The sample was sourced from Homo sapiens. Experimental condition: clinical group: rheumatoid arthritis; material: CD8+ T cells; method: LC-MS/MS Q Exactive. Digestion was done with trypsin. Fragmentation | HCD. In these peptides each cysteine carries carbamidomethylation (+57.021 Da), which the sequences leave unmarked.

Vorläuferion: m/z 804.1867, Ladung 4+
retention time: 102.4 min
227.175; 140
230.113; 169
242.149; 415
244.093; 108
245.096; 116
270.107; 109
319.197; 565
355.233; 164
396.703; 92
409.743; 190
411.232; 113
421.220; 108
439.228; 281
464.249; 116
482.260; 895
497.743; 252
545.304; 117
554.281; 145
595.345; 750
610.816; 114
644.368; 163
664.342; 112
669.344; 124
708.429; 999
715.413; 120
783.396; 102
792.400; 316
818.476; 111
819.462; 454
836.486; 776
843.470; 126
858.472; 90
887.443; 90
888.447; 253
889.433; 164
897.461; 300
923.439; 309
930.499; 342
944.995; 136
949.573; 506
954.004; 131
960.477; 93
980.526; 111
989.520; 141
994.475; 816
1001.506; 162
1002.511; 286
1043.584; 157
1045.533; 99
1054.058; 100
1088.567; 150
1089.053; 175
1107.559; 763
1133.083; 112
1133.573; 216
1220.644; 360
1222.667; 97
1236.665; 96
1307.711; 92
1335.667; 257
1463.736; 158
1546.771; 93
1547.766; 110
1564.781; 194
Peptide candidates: {"TLSHPQQMALLDQTKTLAESALQLLYTAK": 0.99}
Modified residues: none
Theoretical neutral mass: 3212.7115 Da
Error: +1.9 ppm
Matched intensity: 82%
Organism: Homo sapiens
Precursor neutral mass: 3212.718 Da
Stretches of unproven order: T1-H4, P5-Q6, K15-T16, S20-A21, T27-K29
What each peak is:
227.175: int. LL
230.113: int. QT
242.149: int. LQ
244.093: int. DQ
319.197: y3
355.233: int. LQL
396.703: b7^2
409.743: y7-18^2
411.232: a4
421.220: b4-18
439.228: b4
464.249: y4-18
482.260: y4
497.743: b9^2
554.281: b10^2
595.345: y5
664.342: b6
708.429: y6
792.400: b7
818.476: y7-18
819.462: y7-17
836.486: y7
888.447: b16-18^2
897.461: b16^2
923.439: b8
944.995: b17-18^2
949.573: y8
954.004: b17^2
980.526: b18-18^2
989.520: b18^2
994.475: b9
1045.533: b19-17^2
1054.058: b19^2
1088.567: b20-18^2
1089.053: b20-17^2
1107.559: b10
1133.083: b21^2
1220.644: b11
1236.665: y11
1307.711: y12
1335.667: b12
1463.736: b13
1546.771: b14-18
1547.766: b14-17
1564.781: b14